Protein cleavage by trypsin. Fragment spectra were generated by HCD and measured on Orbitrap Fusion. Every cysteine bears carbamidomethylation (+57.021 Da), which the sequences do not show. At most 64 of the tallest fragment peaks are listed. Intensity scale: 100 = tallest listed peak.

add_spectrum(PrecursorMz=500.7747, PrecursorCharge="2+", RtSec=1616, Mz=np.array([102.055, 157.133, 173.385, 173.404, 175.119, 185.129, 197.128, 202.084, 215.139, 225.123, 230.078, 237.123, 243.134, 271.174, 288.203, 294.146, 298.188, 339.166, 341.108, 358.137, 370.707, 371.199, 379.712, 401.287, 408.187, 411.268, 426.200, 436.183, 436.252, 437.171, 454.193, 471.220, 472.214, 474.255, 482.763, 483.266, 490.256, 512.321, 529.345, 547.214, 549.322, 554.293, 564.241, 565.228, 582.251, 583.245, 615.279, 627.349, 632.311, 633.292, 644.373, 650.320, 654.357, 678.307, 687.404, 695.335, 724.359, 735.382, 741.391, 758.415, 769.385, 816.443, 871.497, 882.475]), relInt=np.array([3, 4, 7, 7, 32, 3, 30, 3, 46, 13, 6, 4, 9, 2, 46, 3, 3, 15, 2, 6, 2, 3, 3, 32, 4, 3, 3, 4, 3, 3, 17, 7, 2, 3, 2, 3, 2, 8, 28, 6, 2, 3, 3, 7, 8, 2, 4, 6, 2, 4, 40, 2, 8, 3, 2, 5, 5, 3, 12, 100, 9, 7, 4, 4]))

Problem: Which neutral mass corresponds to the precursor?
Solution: 999.535 Da, calculated as (m/z − 1.00728) × 2.

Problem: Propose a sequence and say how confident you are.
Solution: ELNDQILR
Probability correct: 0.99
Lower-ranked matches: -

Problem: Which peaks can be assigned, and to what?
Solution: a1 = 102.055, y1 = 175.119, internal ND-CO = 202.084, a2 = 215.139, b2-H2O = 225.123, internal ND = 230.078, b2 = 243.134, y2-NH3 = 271.174, y2 = 288.203, b3-H2O = 339.166, internal NDQ = 358.137, y6-H2O(2+) = 370.707, y6-NH3(2+) = 371.199, y6(2+) = 379.712, y3 = 401.287, y7(2+) = 436.252, b4-H2O = 454.193, internal LNDQ = 471.220, y4-NH3 = 512.321, y4 = 529.345, b5-H2O = 582.251, y5-NH3 = 627.349, y5 = 644.373, b6-H2O = 695.335, y6-NH3 = 741.391, y6 = 758.415, y7 = 871.497